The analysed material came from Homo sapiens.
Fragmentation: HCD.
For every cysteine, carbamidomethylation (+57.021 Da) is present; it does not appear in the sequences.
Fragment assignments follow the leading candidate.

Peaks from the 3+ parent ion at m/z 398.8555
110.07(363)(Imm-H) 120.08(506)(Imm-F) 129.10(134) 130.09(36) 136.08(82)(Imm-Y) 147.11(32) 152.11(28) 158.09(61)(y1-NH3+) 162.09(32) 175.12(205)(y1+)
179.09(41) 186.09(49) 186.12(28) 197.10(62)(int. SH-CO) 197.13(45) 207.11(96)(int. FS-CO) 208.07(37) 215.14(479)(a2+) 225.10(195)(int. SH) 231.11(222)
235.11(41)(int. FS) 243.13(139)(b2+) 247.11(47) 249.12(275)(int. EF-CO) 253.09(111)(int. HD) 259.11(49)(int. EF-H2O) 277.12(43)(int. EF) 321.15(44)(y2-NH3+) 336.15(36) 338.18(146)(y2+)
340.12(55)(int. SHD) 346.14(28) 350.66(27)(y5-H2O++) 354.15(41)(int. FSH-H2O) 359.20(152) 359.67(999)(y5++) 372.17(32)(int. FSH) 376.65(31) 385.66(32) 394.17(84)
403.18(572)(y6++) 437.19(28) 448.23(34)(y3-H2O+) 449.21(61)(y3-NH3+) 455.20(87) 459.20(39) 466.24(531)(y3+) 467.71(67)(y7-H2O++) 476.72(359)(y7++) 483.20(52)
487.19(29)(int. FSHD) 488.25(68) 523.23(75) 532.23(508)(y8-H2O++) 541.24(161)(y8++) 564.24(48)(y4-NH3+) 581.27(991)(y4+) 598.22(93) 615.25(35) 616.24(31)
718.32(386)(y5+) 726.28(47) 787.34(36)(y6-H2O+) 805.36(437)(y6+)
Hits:
  LEFSHDQYR (confident, 99%)
Modifications: none; Bonds covered: 8 of 8; Protein: N-acetylneuraminate-9-phosphate synthase (NANS, Q9NR45); Location: 88-96; Species: Homo sapiens; Precursor neutral mass: 1193.545 Da; Order taken from the database: none